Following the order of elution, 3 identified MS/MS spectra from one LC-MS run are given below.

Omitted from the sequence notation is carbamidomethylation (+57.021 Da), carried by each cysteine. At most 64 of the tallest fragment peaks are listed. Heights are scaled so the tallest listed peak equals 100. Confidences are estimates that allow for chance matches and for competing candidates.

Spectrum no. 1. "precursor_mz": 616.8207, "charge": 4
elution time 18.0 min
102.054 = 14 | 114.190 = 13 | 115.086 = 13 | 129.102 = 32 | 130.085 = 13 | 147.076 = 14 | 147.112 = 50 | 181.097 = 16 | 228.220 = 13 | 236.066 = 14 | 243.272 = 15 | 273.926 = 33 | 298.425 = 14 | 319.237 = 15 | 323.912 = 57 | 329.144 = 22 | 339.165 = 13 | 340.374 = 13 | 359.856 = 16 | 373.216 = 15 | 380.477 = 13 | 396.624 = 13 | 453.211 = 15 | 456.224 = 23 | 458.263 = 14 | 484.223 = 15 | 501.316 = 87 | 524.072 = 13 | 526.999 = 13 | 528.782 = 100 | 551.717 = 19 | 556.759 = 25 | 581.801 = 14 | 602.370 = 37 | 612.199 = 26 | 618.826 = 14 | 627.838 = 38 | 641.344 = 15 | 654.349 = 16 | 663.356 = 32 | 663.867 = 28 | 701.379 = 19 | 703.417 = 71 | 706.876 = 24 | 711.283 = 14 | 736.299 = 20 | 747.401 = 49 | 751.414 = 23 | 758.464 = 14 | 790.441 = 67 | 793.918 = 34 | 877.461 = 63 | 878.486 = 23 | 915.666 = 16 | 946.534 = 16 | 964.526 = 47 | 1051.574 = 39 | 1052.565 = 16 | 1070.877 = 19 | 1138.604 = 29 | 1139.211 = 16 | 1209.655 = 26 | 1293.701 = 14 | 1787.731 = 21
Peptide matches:
1. RRSNVSSPATPTASSSSSTTPTRK at M+1 (confidence 0.90)
Formula: C98H171N35O39; Share of listed intensity explained: 44%; Backbone bonds with an ion: 11 of 23; Organism: Homo sapiens; Measured neutral mass: 2463.254 Da (M+1 peak)
Fragment annotation: {"y1": 147.112, "y4": 501.316, "y5": 602.370, "y6": 703.417, "y7": 790.441, "y8": 877.461, "y9": 964.526, "b10++": 528.782, "b12++": 627.838, "b13++": 663.356, "b14++": 706.876, "b16++": 793.918, "y1-H2O": 129.102, "y1-NH3": 130.085, "b12-H2O++": 618.826, "b13-H2O++": 654.349}

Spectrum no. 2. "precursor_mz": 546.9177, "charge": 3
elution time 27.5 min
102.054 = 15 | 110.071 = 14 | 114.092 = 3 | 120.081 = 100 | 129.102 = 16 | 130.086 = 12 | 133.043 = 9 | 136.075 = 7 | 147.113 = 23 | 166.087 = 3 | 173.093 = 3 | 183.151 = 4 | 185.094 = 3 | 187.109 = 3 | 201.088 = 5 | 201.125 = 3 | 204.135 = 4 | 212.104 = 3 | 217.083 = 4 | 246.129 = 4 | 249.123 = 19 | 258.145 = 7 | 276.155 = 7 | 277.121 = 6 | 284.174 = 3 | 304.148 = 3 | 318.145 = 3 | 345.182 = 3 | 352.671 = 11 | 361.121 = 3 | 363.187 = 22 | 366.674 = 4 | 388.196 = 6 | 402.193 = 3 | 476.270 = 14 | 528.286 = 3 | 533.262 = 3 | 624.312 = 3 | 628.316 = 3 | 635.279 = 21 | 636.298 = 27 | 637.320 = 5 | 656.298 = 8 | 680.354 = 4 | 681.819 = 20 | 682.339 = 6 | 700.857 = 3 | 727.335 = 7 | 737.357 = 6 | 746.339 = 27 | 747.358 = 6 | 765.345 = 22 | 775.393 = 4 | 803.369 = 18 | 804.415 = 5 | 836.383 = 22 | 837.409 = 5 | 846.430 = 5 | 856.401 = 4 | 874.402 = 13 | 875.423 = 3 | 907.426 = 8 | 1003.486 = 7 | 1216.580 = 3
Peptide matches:
1. FEDRSPAAECLSEK (confidence 0.99)
Formula: C68H107N19O26S; Precursor mass error: -2.6 ppm; Share of listed intensity explained: 76%; Backbone bonds with an ion: 12 of 13; Organism: Homo sapiens; Measured neutral mass: 1637.731 Da
Fragment annotation: {"y1": 147.113, "y2": 276.155, "y3": 363.187, "y4": 476.270, "y5": 636.298, "y6": 765.345, "y7": 836.383, "y8": 907.426, "y11++": 624.312, "y12++": 681.819, "y13++": 746.339, "b2": 277.121, "b5": 635.279, "b5++": 318.145, "b6++": 366.674, "b7": 803.369, "b7++": 402.193, "b8": 874.402, "y1-H2O": 129.102, "y1-NH3": 130.086, "y2-H2O": 258.145, "y3-H2O": 345.182, "y3-H2O++": 173.093, "b8-H2O": 856.401, "a2": 249.123, "SP internal": 185.094, "AE internal": 201.088, "LS internal": 201.125, "SE internal": 217.083, "AEC internal": 361.121, "imm. E": 102.054, "imm. F": 120.081, "imm. C(cam)": 133.043}

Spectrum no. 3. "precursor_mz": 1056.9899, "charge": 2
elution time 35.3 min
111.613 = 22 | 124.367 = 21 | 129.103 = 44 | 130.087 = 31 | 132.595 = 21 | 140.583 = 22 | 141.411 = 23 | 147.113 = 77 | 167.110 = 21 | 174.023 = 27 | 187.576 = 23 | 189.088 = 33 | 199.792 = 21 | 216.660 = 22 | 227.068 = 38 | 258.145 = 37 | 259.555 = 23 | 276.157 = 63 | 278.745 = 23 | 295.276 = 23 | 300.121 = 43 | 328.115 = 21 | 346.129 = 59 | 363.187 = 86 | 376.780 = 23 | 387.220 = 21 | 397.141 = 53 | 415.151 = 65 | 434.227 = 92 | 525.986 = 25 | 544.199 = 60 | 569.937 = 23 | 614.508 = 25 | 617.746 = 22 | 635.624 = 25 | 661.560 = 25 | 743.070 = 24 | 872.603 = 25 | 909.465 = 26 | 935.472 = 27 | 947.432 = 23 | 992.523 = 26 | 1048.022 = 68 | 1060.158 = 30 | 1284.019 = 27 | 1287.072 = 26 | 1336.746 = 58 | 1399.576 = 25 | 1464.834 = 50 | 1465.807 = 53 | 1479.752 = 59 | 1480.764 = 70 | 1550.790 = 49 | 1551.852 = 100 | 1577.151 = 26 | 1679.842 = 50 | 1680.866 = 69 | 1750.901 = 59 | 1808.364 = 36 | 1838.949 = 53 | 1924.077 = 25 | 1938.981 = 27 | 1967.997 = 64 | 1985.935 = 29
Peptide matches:
1. (ac)-SDTSESGAGLTRFQAEASEK (confidence 0.90)
Formula: C86H137N25O37; Precursor mass error: +2.1 ppm; Share of listed intensity explained: 27%; Backbone bonds with an ion: 5 of 19; Organism: Homo sapiens; Measured neutral mass: 2111.965 Da
Fragment annotation: {"y1": 147.113, "y2": 276.157, "y3": 363.187, "y4": 434.227, "b3": 346.129, "y1-H2O": 129.103, "y1-NH3": 130.087, "y2-H2O": 258.145, "b2-H2O": 227.068, "b3-H2O": 328.115, "b4-H2O": 415.151, "b5-H2O": 544.199}

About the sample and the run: The sample was sourced from Homo sapiens. Protein digestion was performed with trypsin. Fragmentation used: HCD.